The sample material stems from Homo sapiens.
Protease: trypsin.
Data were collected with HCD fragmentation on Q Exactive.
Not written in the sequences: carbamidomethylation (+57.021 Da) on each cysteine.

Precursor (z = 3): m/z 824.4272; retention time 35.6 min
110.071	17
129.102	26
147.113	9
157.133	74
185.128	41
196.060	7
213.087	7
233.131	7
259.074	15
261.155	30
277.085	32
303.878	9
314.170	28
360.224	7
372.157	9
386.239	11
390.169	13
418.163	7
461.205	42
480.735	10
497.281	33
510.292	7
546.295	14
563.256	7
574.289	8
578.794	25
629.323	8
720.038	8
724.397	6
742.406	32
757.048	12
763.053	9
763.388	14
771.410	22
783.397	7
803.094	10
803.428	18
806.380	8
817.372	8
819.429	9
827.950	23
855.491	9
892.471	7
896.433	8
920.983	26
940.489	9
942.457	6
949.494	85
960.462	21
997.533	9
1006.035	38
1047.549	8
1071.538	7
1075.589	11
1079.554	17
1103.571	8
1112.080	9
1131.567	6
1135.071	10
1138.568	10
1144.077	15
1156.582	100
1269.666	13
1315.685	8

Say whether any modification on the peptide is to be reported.
Yes. The peptide carries the following: oxidation on M4.

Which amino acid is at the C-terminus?
Lysine, written K.

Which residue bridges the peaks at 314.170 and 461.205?
The observed gap, 147.035, agrees with the residue mass of methionine (M) with oxidation, 147.035.

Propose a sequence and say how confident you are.
AIEM(+15.99)LGGELGSKIPVHPNDHVNK (confidence 99%)

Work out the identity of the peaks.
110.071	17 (Imm-H)
129.102	26 (y1-H2O)
147.113	9 (y1)
157.133	74 (a2)
185.128	41 (b2)
196.060	7 (?)
213.087	7 (?)
233.131	7 (?)
259.074	15 (int(EM(+15.99)-H2O))
261.155	30 (y2)
277.085	32 (int(EM(+15.99)))
303.878	9 (?)
314.170	28 (b3)
360.224	7 (y3)
372.157	9 (int(IEM(+15.99)-H2O))
386.239	11 (int(LGSK))
390.169	13 (int(IEM(+15.99)))
418.163	7 (?)
461.205	42 (b4)
480.735	10 (y8++)
497.281	33 (y4)
510.292	7 (b5-CH4SO)
546.295	14 (a5)
563.256	7 (int(PNDHV))
574.289	8 (b5)
578.794	25 (y10++)
629.323	8 (?)
720.038	8 (y20+++)
724.397	6 (?)
742.406	32 (?)
757.048	12 (?)
763.053	9 (y21+++)
763.388	14 (y21+++ M+1)
771.410	22 (y14++)
783.397	7 (?)
803.094	10 (parent-CH4SO+++)
803.428	18 (parent-CH4SO+++ M+1)
806.380	8 (y7-NH3)
817.372	8 (b8)
819.429	9 (?)
827.950	23 (y15++)
855.491	9 (?)
892.471	7 (y16++)
896.433	8 (?)
920.983	26 (y17++)
940.489	9 (y18-H2O++)
942.457	6 (y8-H2O)
949.494	85 (y18++)
960.462	21 (y8)
997.533	9 (y19-NH3++)
1006.035	38 (y19++)
1047.549	8 (y20-CH4SO++)
1071.538	7 (?)
1075.589	11 (?)
1079.554	17 (y20++)
1103.571	8 (?)
1112.080	9 (y21-CH4SO++)
1131.567	6 (?)
1135.071	10 (y21-H2O++)
1138.568	10 (y10-H2O)
1144.077	15 (y21++)
1156.582	100 (y10)
1269.666	13 (y11)
1315.685	8 (b13)